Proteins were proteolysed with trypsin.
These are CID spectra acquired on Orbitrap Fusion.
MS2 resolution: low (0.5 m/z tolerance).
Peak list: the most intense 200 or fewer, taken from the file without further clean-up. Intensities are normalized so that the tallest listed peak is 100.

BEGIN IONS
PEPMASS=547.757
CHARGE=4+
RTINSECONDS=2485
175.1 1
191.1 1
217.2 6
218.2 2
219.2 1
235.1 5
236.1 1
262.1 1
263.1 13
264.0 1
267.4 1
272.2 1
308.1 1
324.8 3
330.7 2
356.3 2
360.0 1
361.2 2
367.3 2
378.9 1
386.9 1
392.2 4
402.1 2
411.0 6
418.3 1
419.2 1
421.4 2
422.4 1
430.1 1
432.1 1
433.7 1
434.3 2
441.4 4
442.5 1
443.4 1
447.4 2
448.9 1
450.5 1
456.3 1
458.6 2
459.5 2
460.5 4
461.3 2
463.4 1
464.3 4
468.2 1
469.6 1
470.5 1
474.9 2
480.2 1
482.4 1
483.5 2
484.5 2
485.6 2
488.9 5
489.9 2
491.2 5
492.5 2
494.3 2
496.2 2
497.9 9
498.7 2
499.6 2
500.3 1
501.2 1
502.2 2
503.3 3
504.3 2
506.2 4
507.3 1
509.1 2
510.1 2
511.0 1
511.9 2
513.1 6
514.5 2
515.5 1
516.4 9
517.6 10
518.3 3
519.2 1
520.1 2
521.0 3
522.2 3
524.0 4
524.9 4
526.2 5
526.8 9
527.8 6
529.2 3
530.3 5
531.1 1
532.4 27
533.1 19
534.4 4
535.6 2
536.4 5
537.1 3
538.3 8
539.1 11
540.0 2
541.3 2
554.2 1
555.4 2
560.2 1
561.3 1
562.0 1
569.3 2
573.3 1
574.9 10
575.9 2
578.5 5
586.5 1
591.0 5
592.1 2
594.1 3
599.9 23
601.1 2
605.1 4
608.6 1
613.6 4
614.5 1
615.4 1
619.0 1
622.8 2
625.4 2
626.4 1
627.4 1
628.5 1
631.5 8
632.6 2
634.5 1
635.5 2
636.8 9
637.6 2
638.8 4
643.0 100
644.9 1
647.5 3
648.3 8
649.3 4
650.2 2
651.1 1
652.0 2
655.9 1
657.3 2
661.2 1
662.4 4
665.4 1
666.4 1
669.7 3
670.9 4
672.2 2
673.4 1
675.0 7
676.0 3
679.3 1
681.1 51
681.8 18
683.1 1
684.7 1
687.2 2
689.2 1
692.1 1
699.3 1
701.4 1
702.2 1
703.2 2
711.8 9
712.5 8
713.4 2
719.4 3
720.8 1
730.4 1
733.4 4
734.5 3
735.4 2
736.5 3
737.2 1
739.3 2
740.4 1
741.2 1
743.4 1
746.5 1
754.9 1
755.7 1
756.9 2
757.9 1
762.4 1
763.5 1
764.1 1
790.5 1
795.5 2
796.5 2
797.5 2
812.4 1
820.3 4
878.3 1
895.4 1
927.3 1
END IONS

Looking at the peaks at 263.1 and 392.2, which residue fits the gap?
Between the peaks lies a gap of 129.1, matching glutamate (E), for which the residue mass is 129.0.

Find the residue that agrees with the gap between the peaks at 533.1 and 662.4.
The interval measures 129.3 and matches glutamate (E), residue mass 129.0.

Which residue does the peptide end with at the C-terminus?
R, that is, arginine.

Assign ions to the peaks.
y4 (533.1) | y5 +E (662.4) | y6 +A (733.4) | y7 +S (820.3) | y9++ +NV (517.6) | y10++ +D (574.9) | y15+++ (599.9) | y16+++ +E (643.0) | y17+++ +D (681.1) | b2 +FD (263.1) | b3 +E (392.2) | y4-NH3 (516.4) | y16-H2O+++ (636.8) | a2 (235.1)

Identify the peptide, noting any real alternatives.
FDEYRTDLDNVSAEDKDR - 0.99

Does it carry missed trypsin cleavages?
The chain stayed uncut after R5 and K16, which makes 2.

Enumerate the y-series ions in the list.
y4, y5, y6, y7, y9, y10, y15, y16 and y17.

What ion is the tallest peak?
Ion y16+++ is the peak at m/z 643.0: the last 16 residues (EYRTDLDNVSAEDKDR), charge 3+.